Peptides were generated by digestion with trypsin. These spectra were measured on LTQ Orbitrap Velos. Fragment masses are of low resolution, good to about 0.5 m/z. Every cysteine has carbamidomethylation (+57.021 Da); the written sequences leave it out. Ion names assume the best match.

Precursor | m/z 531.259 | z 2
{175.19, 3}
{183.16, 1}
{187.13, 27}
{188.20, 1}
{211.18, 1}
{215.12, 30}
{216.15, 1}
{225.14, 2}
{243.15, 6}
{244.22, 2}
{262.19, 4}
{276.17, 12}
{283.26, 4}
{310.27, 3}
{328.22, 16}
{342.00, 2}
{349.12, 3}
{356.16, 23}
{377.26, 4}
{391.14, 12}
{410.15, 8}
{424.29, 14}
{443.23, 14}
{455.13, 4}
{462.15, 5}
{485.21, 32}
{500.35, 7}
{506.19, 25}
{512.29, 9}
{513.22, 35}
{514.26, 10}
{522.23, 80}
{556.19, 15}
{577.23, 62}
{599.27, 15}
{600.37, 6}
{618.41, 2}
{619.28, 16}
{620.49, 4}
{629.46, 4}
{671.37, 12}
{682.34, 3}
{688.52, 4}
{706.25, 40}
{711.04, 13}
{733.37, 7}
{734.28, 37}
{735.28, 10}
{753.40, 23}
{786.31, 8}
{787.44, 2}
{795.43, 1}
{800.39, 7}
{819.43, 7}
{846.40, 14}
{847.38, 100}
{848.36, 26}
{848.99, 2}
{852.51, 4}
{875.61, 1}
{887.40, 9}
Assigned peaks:
y1 175.19
y2 262.19
y3 391.14
y5 577.23
y6 706.25
y7 819.43
y7++ 410.15
b2 243.15
b3 356.16
b4 485.21
b6 671.37
b7 800.39
b8 887.40
a2 215.12
a3 328.22
precursor-H2O++ 522.23
Best match: Q[Deamidated]LLEGEESR [0.98]
PTMs: deamidation on Q1
Monoisotopic mass: 1060.5037 Da
Order not fixed by the main ion series: Q1-L2, G5-E6